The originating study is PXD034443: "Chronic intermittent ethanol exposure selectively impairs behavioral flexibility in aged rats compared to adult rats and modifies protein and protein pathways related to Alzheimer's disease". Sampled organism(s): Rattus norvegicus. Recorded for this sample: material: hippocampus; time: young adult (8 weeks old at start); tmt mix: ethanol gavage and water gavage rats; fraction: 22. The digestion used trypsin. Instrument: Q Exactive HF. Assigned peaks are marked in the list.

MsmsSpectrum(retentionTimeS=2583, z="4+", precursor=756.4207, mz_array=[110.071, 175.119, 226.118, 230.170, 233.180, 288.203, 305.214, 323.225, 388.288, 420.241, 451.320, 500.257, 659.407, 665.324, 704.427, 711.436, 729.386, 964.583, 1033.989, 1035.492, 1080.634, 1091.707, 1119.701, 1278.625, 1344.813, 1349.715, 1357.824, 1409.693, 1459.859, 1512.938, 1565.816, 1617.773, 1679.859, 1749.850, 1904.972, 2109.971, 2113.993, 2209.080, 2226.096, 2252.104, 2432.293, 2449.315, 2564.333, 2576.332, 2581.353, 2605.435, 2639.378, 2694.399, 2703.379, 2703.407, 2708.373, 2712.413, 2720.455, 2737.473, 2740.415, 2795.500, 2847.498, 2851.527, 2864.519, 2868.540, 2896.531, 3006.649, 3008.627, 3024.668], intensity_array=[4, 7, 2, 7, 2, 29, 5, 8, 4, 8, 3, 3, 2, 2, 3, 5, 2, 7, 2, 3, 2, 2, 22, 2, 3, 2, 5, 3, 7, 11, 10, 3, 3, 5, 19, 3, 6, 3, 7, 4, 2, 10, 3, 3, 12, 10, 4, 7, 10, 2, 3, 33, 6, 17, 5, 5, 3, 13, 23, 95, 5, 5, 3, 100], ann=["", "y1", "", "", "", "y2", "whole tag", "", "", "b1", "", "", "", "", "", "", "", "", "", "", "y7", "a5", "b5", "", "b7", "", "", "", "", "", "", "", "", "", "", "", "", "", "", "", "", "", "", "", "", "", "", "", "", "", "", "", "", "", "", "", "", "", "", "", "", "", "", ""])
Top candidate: (tmtpro)-DGPLK(tmtpro)PQNPEEEK(tmtpro)TGSDLR [90%]
Mods: a TMTpro tag on the N-terminus, a TMTpro tag on K5 and a TMTpro tag on K13 | Chemical formula: C112[13C]21H219N29[15N]6O43 | Calculated mass: 3021.6553 Da | Mass error: -0.5 ppm | Explained intensity: 13% | Backbone bonds with an ion: 6 of 18 | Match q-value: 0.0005 | Protein's organism: Rattus norvegicus | Residues whose order the peaks leave open: G2-K5, P6-Q7, N8-E12, K13-D17